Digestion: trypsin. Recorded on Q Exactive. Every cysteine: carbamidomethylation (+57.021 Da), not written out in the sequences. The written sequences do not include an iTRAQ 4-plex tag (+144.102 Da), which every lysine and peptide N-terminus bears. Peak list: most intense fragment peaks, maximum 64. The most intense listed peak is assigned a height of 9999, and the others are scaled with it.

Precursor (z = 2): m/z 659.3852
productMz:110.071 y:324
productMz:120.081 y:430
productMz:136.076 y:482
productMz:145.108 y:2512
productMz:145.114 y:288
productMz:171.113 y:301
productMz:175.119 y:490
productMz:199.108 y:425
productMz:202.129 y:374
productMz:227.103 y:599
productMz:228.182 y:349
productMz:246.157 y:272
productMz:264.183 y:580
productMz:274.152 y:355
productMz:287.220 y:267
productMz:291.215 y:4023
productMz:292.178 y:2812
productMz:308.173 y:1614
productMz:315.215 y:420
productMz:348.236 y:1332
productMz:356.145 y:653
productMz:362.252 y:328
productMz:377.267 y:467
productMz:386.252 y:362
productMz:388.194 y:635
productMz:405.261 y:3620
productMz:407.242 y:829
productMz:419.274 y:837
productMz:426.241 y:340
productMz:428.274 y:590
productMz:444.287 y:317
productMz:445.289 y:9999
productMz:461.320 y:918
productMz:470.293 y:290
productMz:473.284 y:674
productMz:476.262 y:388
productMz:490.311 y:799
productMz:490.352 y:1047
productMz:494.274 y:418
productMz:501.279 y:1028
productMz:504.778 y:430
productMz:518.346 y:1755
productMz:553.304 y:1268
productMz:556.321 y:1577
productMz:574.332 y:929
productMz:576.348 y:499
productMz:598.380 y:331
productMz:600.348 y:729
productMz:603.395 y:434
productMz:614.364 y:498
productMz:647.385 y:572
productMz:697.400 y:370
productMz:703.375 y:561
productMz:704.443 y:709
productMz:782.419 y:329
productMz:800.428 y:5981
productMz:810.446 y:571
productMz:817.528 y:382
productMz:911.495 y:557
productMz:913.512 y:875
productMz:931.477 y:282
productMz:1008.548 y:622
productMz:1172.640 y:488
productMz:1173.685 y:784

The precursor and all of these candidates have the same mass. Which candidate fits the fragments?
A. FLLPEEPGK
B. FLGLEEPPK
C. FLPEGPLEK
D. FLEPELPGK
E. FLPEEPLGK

Option A: FLLPEEPGK. Per candidate, the matched b and y ions number 10 for A, 5 for B, 4 for C, 6 for D and 6 for E.

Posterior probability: 99%
Ions assigned: [(120.08, "imm F"), (145.11, "cleaved tag"), (199.11, "int. PE-CO"), (227.10, "int. PE"), (264.18, "a(1)"), (291.22, "y(1)"), (292.18, "b(1)"), (348.24, "y(2)"), (356.15, "int. PEE"), (377.27, "a(2)"), (405.26, "b(2)"), (445.29, "y(3)"), (490.35, "a(3)"), (518.35, "b(3)"), (556.32, "y(4)-H2O"), (574.33, "y(4)"), (703.38, "y(5)"), (782.42, "y(6)-H2O"), (800.43, "y(6)"), (913.51, "y(7)")]